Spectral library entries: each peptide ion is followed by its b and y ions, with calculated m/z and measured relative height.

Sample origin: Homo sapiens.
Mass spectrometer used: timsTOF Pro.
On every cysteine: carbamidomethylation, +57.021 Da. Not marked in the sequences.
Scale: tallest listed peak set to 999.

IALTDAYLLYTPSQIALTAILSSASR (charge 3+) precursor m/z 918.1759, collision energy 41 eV
#1 420.220 909 <y4>
#2 507.252 702 <y5>
#3 514.287 234 <b5>
#4 585.324 477 <b6>
#5 620.336 423 <y6>
#6 861.472 657 <b8>
#7 905.505 639 <y9>
#8 974.556 999 <b9>
#9 1084.602 387 <y20(2+)>

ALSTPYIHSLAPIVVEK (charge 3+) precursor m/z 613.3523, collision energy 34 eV
#1 546.824 532 <y10(2+)>
#2 603.366 999 <y11(2+)>
#3 733.424 605 <y13(2+)>
#4 755.466 358 <y7>
#5 827.464 669 <y15(2+)>
#6 883.467 82 <b8>
#7 955.582 550 <y9>
#8 1092.641 798 <y10>

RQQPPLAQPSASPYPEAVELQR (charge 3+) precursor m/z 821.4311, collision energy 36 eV
#1 360.711 999 <b6(2+)>
#2 396.230 746 <b7(2+)>
#3 413.226 971 <b3>
#4 471.256 633 <y8(2+)>
#5 508.785 725 <b9(2+)>
#6 601.314 485 <y10(2+)>
#7 644.830 689 <y11(2+)>
#8 679.862 401 <b13(2+)>
#9 715.410 338 <y6>
#10 720.415 633 <b6>
#11 772.391 520 <y14(2+)>
#12 791.452 394 <b7>
#13 874.442 63 <b16(2+)>
#14 919.511 338 <b8>
#15 941.505 141 <y8>
#16 1104.568 584 <y9>
#17 1174.633 190 <b11>
#18 1201.621 408 <y10>
#19 1261.665 345 <b12>
#20 1288.653 281 <y11>

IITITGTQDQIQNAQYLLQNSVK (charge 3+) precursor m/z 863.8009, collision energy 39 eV
#1 227.175 349 <b2>
#2 246.181 84 <y2>
#3 288.161 90 <y5(2+)>
#4 328.223 376 <b3>
#5 333.213 233 <y3>
#6 401.245 99 <y7(2+)>
#7 441.307 185 <b4>
#8 447.256 490 <y4>
#9 482.777 91 <y8(2+)>
#10 542.355 366 <b5>
#11 546.806 195 <y9(2+)>
#12 575.315 358 <y5>
#13 582.325 50 <y10(2+)>
#14 599.376 103 <b6>
#15 639.346 112 <y11(2+)>
#16 688.399 711 <y6>
#17 700.424 107 <b7>
#18 703.375 136 <y12(2+)>
#19 759.917 122 <y13(2+)>
#20 801.483 999 <y7>
#21 823.947 77 <y14(2+)>
#22 828.483 108 <b8>
#23 881.460 68 <y15(2+)>
#24 943.509 71 <b9>
#25 945.489 67 <y16(2+)>
#26 964.546 621 <y8>
#27 996.013 44 <y17(2+)>
#28 1024.524 123 <y18(2+)>
#29 1071.568 349 <b10>
#30 1075.048 135 <y19(2+)>
#31 1092.605 458 <y9>
#32 1131.590 37 <y20(2+)>
#33 1163.642 174 <y10>
#34 1182.114 105 <y21(2+)>
#35 1184.652 130 <b11>
#36 1277.685 122 <y11>
#37 1312.711 23 <b12>
#38 1405.743 131 <y12>
#39 1426.754 120 <b13>
#40 1497.791 12 <b14>
#41 1518.828 84 <y13>

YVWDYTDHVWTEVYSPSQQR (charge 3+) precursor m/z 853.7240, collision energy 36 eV
#1 564.245 384 <b4>
#2 615.321 594 <y5>
#3 702.353 572 <y6>
#4 733.822 999 <b11(2+)>
#5 798.344 492 <b12(2+)>
#6 865.416 427 <y7>
#7 964.485 558 <y8>
#8 972.926 622 <b15(2+)>

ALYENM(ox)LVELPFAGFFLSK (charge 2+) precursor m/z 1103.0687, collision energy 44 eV
#1 234.145 941 <y2>
#2 347.229 702 <y3>
#3 477.234 735 <b4>
#4 494.297 429 <y4>
#5 698.387 454 <y6>
#6 738.313 462 <b6>
#7 769.424 999 <y7>
#8 851.397 264 <b7>
#9 950.465 438 <b8>
#10 1013.545 462 <y9>
#11 1126.630 198 <y10>
#12 1192.592 83 <b10>
#13 1255.672 289 <y11>
#14 1354.741 264 <y12>

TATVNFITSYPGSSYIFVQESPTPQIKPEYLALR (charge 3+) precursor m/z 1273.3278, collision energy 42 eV
#1 634.320 991 <b6>
#2 635.388 532 <y5>
#3 747.404 467 <b7>
#4 1098.547 950 <b10>
#5 1195.599 74 <b11>
#6 1312.192 999 <y23(2+)>
#7 1360.718 565 <y24(2+)>
#8 1592.832 565 <y28(2+)>

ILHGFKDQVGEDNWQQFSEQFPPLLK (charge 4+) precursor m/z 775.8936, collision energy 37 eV
#1 470.256 243 <b8(2+)>
#2 470.334 534 <y4>
#3 519.790 645 <b9(2+)>
#4 567.386 999 <y5>
#5 670.336 618 <b12(2+)>
#6 714.455 624 <y6>
#7 727.357 666 <b13(2+)>
#8 811.446 715 <b7>
#9 820.397 645 <b14(2+)>
#10 842.513 611 <y7>
#11 884.426 381 <b15(2+)>
#12 948.455 742 <b16(2+)>
#13 971.556 160 <y8>
#14 1021.990 472 <b17(2+)>
#15 1038.573 548 <b9>
#16 1058.588 860 <y9>
#17 1095.595 645 <b10>
#18 1639.786 166 <b14>